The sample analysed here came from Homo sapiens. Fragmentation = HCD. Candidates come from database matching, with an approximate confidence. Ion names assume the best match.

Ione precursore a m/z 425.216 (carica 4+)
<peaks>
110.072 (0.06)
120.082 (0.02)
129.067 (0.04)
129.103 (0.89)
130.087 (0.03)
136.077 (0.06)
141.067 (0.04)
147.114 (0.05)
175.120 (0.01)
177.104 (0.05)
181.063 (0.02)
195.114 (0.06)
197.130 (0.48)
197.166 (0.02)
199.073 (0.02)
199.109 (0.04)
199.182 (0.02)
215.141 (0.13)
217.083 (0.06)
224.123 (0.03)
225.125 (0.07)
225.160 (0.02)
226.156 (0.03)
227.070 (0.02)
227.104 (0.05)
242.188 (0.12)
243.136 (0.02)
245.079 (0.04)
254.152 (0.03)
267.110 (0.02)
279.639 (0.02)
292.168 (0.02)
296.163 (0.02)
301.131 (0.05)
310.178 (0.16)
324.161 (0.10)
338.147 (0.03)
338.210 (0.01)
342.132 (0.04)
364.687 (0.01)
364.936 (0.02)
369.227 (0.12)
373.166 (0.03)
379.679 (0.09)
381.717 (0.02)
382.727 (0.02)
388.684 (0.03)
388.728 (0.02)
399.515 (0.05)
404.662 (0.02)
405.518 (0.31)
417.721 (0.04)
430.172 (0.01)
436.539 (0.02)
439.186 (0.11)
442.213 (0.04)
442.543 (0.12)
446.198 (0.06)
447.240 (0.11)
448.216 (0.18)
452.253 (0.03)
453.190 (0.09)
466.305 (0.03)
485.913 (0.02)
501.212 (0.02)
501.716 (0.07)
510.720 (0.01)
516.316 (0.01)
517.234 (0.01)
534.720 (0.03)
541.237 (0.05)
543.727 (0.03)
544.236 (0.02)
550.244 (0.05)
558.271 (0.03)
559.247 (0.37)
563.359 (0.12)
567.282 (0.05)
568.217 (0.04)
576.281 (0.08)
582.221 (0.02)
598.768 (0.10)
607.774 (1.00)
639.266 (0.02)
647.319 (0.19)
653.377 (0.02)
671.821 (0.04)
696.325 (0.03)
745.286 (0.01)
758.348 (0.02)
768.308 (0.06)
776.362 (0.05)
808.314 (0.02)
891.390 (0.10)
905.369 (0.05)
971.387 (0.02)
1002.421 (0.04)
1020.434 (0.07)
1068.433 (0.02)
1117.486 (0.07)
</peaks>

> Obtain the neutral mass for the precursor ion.
1696.835 Da; that is (m/z − 1.00728) times 4.

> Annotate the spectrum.
110.07 imm(H) | 129.10 y1-H2O | 130.09 y1-NH3 | 136.08 imm(Y) | 147.11 y1 | 195.11 int PP | 199.11 int PE-CO | 215.14 a2 | 217.08 int ED-CO | 224.12 y3²⁺ | 225.13 b2-H2O | 226.16 int KP | 227.07 int ED-H2O | 227.10 int PE | 242.19 int LK | 243.14 b2 | 245.08 int ED | 267.11 int EH | 279.64 y4-H2O²⁺ | 292.17 y2-H2O | 301.13 int HY | 310.18 y2 | 324.16 y5²⁺ | 338.15 int AEH | 338.21 b3-H2O | 342.13 int PED | 364.69 y12⁴⁺ | 364.94 y12⁴⁺+i | 373.17 y9³⁺ | 379.68 y6-H2O²⁺ | 388.68 y6²⁺ | 405.52 y10³⁺ | 430.17 int EHY | 439.19 int PPED | 446.20 y7²⁺ | 447.24 y3 | 448.22 y11³⁺ | 452.25 int KPPE | 466.31 b4-H2O | 485.91 y12³⁺ | 501.21 int AEHY | 501.72 y8-H2O²⁺ | 510.72 y8²⁺ | 550.24 y9-H2O²⁺ | 558.27 y4-H2O | 559.25 y9²⁺ | 563.36 b5-H2O | 576.28 y4 | 598.77 y10-H2O²⁺ | 607.77 y10²⁺ | 639.27 int PPEDEA | 647.32 y5 | 671.82 y11²⁺ | 758.35 y6-H2O | 776.36 y6 | 891.39 y7 | 1002.42 y8-H2O | 1020.43 y8 | 1117.49 y9

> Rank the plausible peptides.
ELLKPPEDEAEHYK
Chance of being right: 99%